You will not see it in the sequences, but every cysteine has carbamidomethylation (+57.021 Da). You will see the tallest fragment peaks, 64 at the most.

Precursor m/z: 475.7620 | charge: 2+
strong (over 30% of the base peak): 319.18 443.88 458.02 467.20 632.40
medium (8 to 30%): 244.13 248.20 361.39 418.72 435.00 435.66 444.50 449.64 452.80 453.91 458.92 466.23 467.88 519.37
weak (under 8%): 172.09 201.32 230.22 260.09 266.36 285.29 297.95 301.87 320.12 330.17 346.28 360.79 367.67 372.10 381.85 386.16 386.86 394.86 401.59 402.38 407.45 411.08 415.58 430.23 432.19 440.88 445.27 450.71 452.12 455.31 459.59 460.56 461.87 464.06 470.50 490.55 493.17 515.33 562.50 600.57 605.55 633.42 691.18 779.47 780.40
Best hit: NGFIM[Oxidation]KPK
ID confidence: 0.99
Bond coverage: 5 of 7; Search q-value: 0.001; Observed mass: 949.509 Da; Stretches of unproven order: M5-K6, P7-K8
Assigned peaks: b(2) (172.09), y(2) (244.13), b(3) (319.18), y(7)²⁺ (418.72), b(4) (432.19), precursor-H2O²⁺ (467.20), y(4) (519.37), y(5) (632.40), y(5)+i (633.42), y(6) (779.47), y(6)+i (780.40)

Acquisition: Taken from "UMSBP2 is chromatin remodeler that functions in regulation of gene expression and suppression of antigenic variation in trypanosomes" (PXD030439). The sample was taken from Trypanosoma brucei. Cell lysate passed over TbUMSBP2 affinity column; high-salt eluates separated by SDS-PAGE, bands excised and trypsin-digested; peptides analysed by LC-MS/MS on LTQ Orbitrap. Experimental condition: material: cell lysate; treatment: affinity pull-down with TbUMSBP2 bait; extract: high-salt eluate, SDS-PAGE gel band, tryptic digest. The proteins had been digested by trypsin. Instrument used: LTQ Orbitrap. Fragmentation used: CID. Fragment masses are of low resolution, good to about 0.5 m/z.